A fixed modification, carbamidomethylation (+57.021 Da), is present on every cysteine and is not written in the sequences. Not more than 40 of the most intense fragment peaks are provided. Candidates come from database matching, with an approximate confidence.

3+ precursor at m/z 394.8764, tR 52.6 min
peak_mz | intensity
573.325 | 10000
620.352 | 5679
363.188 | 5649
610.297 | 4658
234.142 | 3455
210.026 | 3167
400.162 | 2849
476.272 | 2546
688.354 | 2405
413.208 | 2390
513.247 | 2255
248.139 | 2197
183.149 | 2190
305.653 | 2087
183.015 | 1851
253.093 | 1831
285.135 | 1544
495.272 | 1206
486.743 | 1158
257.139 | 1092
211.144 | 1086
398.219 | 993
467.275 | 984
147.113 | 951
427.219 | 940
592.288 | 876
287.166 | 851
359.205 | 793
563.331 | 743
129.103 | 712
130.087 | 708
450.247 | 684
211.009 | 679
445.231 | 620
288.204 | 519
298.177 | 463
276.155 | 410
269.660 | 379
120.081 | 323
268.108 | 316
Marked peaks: y1 (147.11), y2 (276.16), y3 (363.19), y4 (476.27), y5 (573.33), y5++ (287.17), y6 (688.35), y7++ (413.21), y8++ (486.74), b2 (211.14), b4 (495.27), b4++ (248.14), b5 (610.30), b5++ (305.65), y1-H2O (129.10), y1-NH3 (130.09), b5-H2O (592.29), b8-H2O++ (445.23), a2 (183.15), a4 (467.28), int(HD) (253.09), int(FH-CO) (257.14), int(FH) (285.14), int(PIS) (298.18), int(IFH) (398.22), int(FHD) (400.16), int(PISE) (427.22), int(IFHD) (513.25), immonium F (120.08)
Sequence: PIFHDPISEK (very high)
Modified residues: none
Elemental formula: C55H83N13O16
Calculated monoisotopic mass: 1181.6081 Da
Matched intensity: 75%
Bond coverage: 8 of 9
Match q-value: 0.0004
Protein's organism: Homo sapiens
Precursor neutral mass: 1181.607 Da

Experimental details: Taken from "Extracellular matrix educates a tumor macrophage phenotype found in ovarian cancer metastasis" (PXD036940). Source species: Homo sapiens. The sample: clinical group: ovarian cancer metastasis; extract: ECM enrichment, urea solubilization, trypsin digest. The protease used was trypsin. Data were collected on Q Exactive.